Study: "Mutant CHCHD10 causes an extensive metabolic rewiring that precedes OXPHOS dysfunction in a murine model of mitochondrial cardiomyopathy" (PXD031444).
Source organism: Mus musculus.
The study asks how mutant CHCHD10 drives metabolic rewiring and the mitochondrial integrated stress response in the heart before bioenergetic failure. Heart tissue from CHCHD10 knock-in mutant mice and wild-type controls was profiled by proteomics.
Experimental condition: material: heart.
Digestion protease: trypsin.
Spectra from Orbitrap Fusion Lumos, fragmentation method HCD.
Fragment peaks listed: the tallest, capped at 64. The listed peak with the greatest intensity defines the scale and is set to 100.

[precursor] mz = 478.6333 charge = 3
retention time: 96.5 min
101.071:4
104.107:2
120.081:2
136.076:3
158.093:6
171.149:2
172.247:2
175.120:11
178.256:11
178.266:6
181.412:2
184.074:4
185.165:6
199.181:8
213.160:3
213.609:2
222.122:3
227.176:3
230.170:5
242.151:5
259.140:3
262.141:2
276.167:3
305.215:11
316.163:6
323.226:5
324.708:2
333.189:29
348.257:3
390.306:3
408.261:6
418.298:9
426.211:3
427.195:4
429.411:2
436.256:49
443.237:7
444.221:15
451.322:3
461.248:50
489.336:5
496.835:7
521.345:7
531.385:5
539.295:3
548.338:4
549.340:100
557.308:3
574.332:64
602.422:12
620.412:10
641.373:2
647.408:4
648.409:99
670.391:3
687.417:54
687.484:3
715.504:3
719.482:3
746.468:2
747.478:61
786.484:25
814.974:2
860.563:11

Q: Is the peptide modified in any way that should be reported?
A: Yes, it has a TMTpro tag on the N-terminus.

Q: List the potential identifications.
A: [TMTpro]-MLVVLLQGTR (confident, 99%)

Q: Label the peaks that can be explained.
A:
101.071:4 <Imm-Q>
104.107:2 <unassigned>
120.081:2 <unassigned>
136.076:3 <unassigned>
158.093:6 <y1-NH3>
171.149:2 <unassigned>
172.247:2 <unassigned>
175.120:11 <y1>
178.256:11 <unassigned>
178.266:6 <unassigned>
181.412:2 <unassigned>
184.074:4 <unassigned>
185.165:6 <int LV-CO>
199.181:8 <int LL-CO>
213.160:3 <int LV>
213.609:2 <unassigned>
222.122:3 <y4-H2O++>
227.176:3 <int LL>
230.170:5 <unassigned>
242.151:5 <int LQ>
259.140:3 <y2-NH3>
262.141:2 <unassigned>
276.167:3 <y2>
305.215:11 <intact tag>
316.163:6 <y3-NH3>
323.226:5 <unassigned>
324.708:2 <unassigned>
333.189:29 <y3>
348.257:3 <unassigned>
390.306:3 <unassigned>
408.261:6 <a1>
418.298:9 <unassigned>
426.211:3 <unassigned>
427.195:4 <unassigned>
429.411:2 <unassigned>
436.256:49 <b1>
443.237:7 <y4-H2O>
444.221:15 <y4-NH3>
451.322:3 <unassigned>
461.248:50 <y4>
489.336:5 <unassigned>
496.835:7 <unassigned>
521.345:7 <a2>
531.385:5 <unassigned>
539.295:3 <unassigned>
548.338:4 <unassigned>
549.340:100 <b2>
557.308:3 <y5-NH3>
574.332:64 <y5>
602.422:12 <unassigned>
620.412:10 <a3>
641.373:2 <unassigned>
647.408:4 <unassigned>
648.409:99 <b3>
670.391:3 <y6-NH3>
687.417:54 <y6>
687.484:3 <unassigned>
715.504:3 <unassigned>
719.482:3 <a4>
746.468:2 <unassigned>
747.478:61 <b4>
786.484:25 <y7>
814.974:2 <unassigned>
860.563:11 <b5>

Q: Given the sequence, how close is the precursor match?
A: Taking 478.6326 as the calculated m/z, the error equals +1.4 ppm.

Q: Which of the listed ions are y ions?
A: y1, y2, y3, y4, y5, y6 and y7.

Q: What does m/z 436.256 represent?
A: The peak at m/z 436.256 comes from b1, that is, the first residue (M), charge 1+.

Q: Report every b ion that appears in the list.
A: b1, b2, b3, b4 and b5.